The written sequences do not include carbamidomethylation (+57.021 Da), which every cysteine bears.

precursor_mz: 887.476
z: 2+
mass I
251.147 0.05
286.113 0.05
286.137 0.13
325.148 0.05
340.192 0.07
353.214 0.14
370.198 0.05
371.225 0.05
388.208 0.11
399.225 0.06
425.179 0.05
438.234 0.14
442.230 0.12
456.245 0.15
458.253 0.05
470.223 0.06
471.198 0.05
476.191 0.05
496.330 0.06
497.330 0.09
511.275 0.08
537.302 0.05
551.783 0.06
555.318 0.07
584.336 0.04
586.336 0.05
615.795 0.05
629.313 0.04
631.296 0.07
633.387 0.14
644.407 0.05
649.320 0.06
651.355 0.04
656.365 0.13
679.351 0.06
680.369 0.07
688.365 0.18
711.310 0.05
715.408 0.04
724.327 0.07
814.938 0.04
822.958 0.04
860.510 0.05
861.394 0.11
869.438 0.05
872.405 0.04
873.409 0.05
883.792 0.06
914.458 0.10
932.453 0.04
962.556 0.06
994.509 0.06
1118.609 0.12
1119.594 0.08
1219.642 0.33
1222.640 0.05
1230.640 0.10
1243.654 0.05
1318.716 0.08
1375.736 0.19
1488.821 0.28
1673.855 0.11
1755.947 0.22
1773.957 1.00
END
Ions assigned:
y4: 496.33
y5: 633.39
y7: 860.51
y9: 1118.61
y10: 1219.64
y11: 1318.72
y12: 1375.74
y12++: 688.37
y13: 1488.82
y15++: 822.96
b3: 286.14
b4: 399.23
b5: 456.25
b6: 555.32
b7: 656.37
b9: 914.46
y11-NH3++: 651.36
b5-H2O: 438.23
b6-H2O: 537.30
b12-NH3++: 631.30
prec: 1773.96
int HHI: 388.21
Putative IDs: {"EGVIGVTEEQVHHIVK": "99%"}
Theoretical neutral mass: 1772.9421 Da; Explained intensity: 56%; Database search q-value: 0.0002; Precursor neutral mass: 1772.937 Da; Stretches of unproven order: G2-V3, Q10-V11, H13-K16

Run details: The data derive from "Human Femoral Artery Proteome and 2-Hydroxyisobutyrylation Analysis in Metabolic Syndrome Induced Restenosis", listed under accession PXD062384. Sample source (organism): Homo sapiens. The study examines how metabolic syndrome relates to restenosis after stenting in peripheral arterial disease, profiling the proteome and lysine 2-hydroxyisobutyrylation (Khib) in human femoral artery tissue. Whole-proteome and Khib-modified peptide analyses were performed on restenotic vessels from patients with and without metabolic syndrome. The proteins had been digested by trypsin. These spectra were measured on timsTOF Pro. Where isotope peaks gave a fragment's charge, it was converted to its singly charged m/z.